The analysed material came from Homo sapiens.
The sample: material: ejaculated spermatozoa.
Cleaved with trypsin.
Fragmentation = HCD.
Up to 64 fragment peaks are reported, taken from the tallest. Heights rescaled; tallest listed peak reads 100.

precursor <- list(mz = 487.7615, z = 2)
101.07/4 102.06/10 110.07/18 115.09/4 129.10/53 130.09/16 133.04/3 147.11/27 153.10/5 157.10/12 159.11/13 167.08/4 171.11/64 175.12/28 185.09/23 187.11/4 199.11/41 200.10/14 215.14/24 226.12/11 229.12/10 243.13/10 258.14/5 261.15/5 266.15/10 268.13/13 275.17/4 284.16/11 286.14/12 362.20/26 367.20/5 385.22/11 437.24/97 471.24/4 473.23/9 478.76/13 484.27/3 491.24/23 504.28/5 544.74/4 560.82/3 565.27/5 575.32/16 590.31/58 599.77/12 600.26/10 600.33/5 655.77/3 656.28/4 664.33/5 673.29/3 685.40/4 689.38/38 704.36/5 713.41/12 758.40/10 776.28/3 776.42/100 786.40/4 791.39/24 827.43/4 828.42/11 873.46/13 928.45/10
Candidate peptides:
* TPSVVESQK 0.99
Modifications: none | Chemical formula: C41H71N11O16 | Monoisotopic mass: 973.5080 Da | Protein's organism: Homo sapiens | Order not fixed by the main ion series: none
Ions assigned:
  147.11 y1
  275.17 y2
  362.20 y3
  491.24 y4
  590.31 y5
  689.38 y6
  776.42 y7
  873.46 y8
  437.24 y8^2
  199.11 b2
  286.14 b3
  484.27 b5
  828.42 b8
  129.10 y1-18
  130.09 y1-17
  473.23 y4-18
  758.40 y7-18
  268.13 b3-18
  367.20 b4-18
  171.11 a2
  258.14 a3
  478.76 precursor-18^2
  157.10 internal-PS-28
  159.11 internal-SV-28
  167.08 internal-PS-18
  185.09 internal-PS
  187.11 internal-SV
  229.12 internal-VE
  266.15 internal-PSV-18
  284.16 internal-PSV
  101.07 imm. Q
  102.06 imm. E